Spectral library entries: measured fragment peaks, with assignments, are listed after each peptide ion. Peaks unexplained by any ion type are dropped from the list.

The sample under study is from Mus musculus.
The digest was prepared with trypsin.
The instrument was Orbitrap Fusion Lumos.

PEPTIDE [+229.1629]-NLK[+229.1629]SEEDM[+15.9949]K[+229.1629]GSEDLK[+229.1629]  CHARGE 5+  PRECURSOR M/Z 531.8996
mz[102.055] = 45 [E immonium]
mz[189.087] = 30 [int SE-CO]
mz[199.071] = 55 [int SE-H2O]
mz[217.082] = 52 [int SE]
mz[227.066] = 33 [int ED-H2O]
mz[230.170] = 747 [cleaved tag]
mz[245.077] = 24 [int ED]
mz[245.183] = 21 [y2²⁺]
mz[332.109] = 21 [int SED]
mz[344.213] = 113 [b1]
mz[359.249] = 34 [y1-NH3]
mz[376.276] = 999 [y1]
mz[407.781] = 370 [b3²⁺]
mz[415.286] = 20 [int K[+229.1629]G]
mz[442.292] = 51 [b4-H2O²⁺]
mz[451.297] = 185 [b4²⁺]
mz[457.297] = 38 [b2]
mz[489.360] = 327 [y2]
mz[515.818] = 312 [b5²⁺]
mz[571.335] = 22 [b6-H2O²⁺]
mz[580.339] = 167 [b6²⁺]
mz[586.376] = 22 [y3-H2O]
mz[593.669] = 91 [b9³⁺]
mz[604.386] = 275 [y3]
mz[612.676] = 64 [b10³⁺]
mz[617.873] = 70 [y7²⁺]
mz[628.847] = 142 [b7-H2O²⁺]
mz[637.853] = 432 [b7²⁺]
mz[711.372] = 26 [b8²⁺]
mz[715.418] = 56 [y4-H2O]
mz[723.043] = 59 [b13³⁺]
mz[723.377] = 88 [b13³⁺ iso1]
mz[733.430] = 69 [y4]
mz[820.461] = 37 [y5]
mz[859.474] = 20 [y6-H2O]
mz[877.482] = 46 [y6]
Reliability: confident, 99%

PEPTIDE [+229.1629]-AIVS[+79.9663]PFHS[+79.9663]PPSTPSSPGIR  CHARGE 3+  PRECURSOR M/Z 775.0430
mz[110.071] = 494 [H immonium]
mz[120.081] = 423 [F immonium]
mz[175.119] = 357 [y1]
mz[230.170] = 999 [cleaved tag]
mz[273.212] = 140 [a1]
mz[301.207] = 244 [b1]
mz[414.291] = 322 [b2]
mz[425.250] = 136 [y4-NH3]
mz[442.278] = 111 [y4]
mz[513.359] = 135 [b3]
mz[548.293] = 430 [y11²⁺]
mz[565.783] = 256 [b8-H3PO4²⁺]
mz[582.381] = 766 [b4-H3PO4]
mz[623.276] = 150 [y12-NH3²⁺]
mz[651.333] = 231 [y13-H3PO4²⁺]
mz[651.834] = 284 [y13-H3PO4²⁺ iso1]
mz[679.433] = 178 [b5-H3PO4]
mz[695.382] = 102 [y7-H2O]
mz[713.394] = 377 [y7]
mz[814.443] = 109 [y8]
mz[826.501] = 439 [b6-H3PO4]
mz[901.473] = 226 [y9]
mz[924.475] = 101 [b6]
mz[998.526] = 557 [y10]
mz[1078.560] = 99 [y11-NH3]
mz[1095.578] = 917 [y11]
mz[1164.601] = 162 [y12-H3PO4]
Reliability: confident, 99%

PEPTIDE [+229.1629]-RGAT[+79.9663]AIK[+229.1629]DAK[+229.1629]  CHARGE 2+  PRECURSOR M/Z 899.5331
mz[230.170] = 64 [cleaved tag]
mz[376.276] = 17 [y1]
mz[386.271] = 20 [b1]
mz[447.313] = 76 [y2]
mz[597.367] = 56 [b4-H3PO4]
mz[627.390] = 46 [b8-H3PO4²⁺]
mz[850.542] = 999 [p-H3PO4²⁺]
mz[919.597] = 17 [y4]
mz[1103.718] = 38 [y6]
mz[1253.771] = 37 [b8-H3PO4]
mz[1314.811] = 16 [y9-H3PO4]
Reliability: confident, 99%

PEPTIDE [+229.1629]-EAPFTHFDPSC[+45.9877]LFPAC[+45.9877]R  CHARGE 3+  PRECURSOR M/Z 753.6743
mz[102.055] = 76 [E immonium]
mz[110.071] = 942 [H immonium]
mz[120.081] = 344 [F immonium]
mz[167.081] = 40 [int PS-H2O]
mz[169.097] = 58 [int AP]
mz[175.119] = 91 [y1]
mz[185.092] = 44 [int PS]
mz[211.119] = 36 [int TH-CO]
mz[213.087] = 85 [int DP]
mz[230.170] = 297 [cleaved tag]
mz[239.114] = 60 [int TH]
mz[257.140] = 42 [int HF-CO]
mz[285.135] = 62 [int HF]
mz[307.089] = 35 [y2-NH3]
mz[316.078] = 40 [int PSC[+45.9877]-H2O]
mz[331.218] = 59 [a1]
mz[334.089] = 36 [int PSC[+45.9877]]
mz[359.213] = 182 [b1]
mz[386.182] = 30 [int FTH]
mz[400.162] = 119 [int HFD]
mz[402.255] = 89 [a2]
mz[430.250] = 414 [b2]
mz[447.173] = 80 [int PSC[+45.9877]L]
mz[447.737] = 76 [b6-H2O²⁺]
mz[456.743] = 211 [b6²⁺]
mz[475.179] = 130 [y4-NH3]
mz[492.206] = 204 [y4]
mz[501.209] = 32 [int THFD]
mz[527.303] = 80 [b3]
mz[578.784] = 41 [b8-H2O²⁺]
mz[587.790] = 356 [b8²⁺]
mz[639.274] = 81 [y5]
mz[646.376] = 142 [a4]
mz[674.371] = 418 [b4]
mz[745.327] = 44 [b11-H2O²⁺]
mz[747.424] = 146 [a5]
mz[757.409] = 332 [b5-H2O]
mz[775.419] = 848 [b5]
mz[901.355] = 79 [y7]
mz[912.479] = 41 [b6]
mz[988.386] = 117 [y8]
mz[1067.428] = 38 [y9-H2O]
mz[1085.440] = 999 [y9]
mz[1200.466] = 106 [y10]
mz[1347.534] = 77 [y11]
mz[1348.536] = 79 [y11 iso1]
Reliability: confident, 99%

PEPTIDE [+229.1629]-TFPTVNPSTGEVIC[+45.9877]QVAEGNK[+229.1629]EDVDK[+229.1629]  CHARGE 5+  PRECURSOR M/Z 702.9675
mz[101.071] = 134 [Q immonium]
mz[102.055] = 147 [E immonium]
mz[120.081] = 284 [F immonium]
mz[230.170] = 745 [cleaved tag]
mz[258.108] = 107 [int AEG]
mz[286.140] = 111 [int PST]
mz[288.119] = 92 [int TGE]
mz[331.218] = 119 [b1]
mz[376.276] = 665 [y1]
mz[472.204] = 158 [int PSTGE]
mz[478.286] = 398 [b2]
mz[491.303] = 231 [y2]
mz[571.272] = 132 [int PSTGEV]
mz[590.371] = 200 [y3]
mz[596.354] = 86 [y6²⁺]
mz[648.390] = 83 [a4]
mz[653.374] = 109 [y7²⁺]
mz[658.375] = 363 [b4-H2O]
mz[676.386] = 506 [b4]
mz[681.885] = 501 [y8²⁺]
mz[705.398] = 115 [y4]
mz[737.400] = 74 [y9-H2O²⁺]
mz[737.901] = 86 [y9-H2O²⁺ iso1]
mz[746.406] = 476 [y9²⁺]
mz[747.458] = 164 [a5]
mz[773.410] = 77 [y10-NH3²⁺]
mz[775.454] = 499 [b5]
mz[781.924] = 939 [y10²⁺]
mz[782.426] = 999 [y10²⁺ iso1]
mz[831.458] = 360 [y11²⁺]
mz[861.502] = 84 [a6]
mz[886.976] = 80 [y12-NH3²⁺]
mz[889.497] = 690 [b6]
mz[895.487] = 102 [y12²⁺]
mz[969.986] = 146 [y13²⁺]
mz[970.487] = 225 [y13²⁺ iso1]
mz[1026.528] = 106 [y14²⁺]
mz[1027.028] = 176 [y14²⁺ iso1]
Reliability: confident, 99%